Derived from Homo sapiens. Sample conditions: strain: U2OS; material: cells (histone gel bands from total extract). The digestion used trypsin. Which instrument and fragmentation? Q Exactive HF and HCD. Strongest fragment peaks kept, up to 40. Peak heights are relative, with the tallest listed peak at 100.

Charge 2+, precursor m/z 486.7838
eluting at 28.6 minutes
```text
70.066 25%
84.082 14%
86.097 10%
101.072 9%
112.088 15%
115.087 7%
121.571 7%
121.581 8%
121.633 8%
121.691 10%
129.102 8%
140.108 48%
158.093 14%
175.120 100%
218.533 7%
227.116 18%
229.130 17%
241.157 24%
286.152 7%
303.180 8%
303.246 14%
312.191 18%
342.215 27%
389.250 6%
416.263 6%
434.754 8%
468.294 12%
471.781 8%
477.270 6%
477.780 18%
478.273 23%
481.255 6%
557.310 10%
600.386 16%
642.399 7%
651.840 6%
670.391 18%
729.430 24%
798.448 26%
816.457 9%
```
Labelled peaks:
ion	m/z
immonium L/I	86.097
immonium Q	101.072
immonium R-17	112.088
y1-17	158.093
y1	175.120
b2-17	227.116
y2-17	286.152
y2	303.180
y3	416.263
y6-17^2	434.754
p-18^2	477.780
p-17^2	478.273
b4	557.310
y4	600.386
a5	642.399
b5	670.391
y5	729.430
b6	798.448
Best hit: SREK[+56.0262]LQR
Assignment confidence: highly likely
Formula: C40H73N15O13
Monoisotopic mass: 971.5512 Da
Share of listed intensity explained: 53%
Cleavages seen: 5 of 6
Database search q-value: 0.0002
Protein: Saccharopine dehydrogenase-like oxidoreductase (SCCPDH, Q8NBX0)
Species: Homo sapiens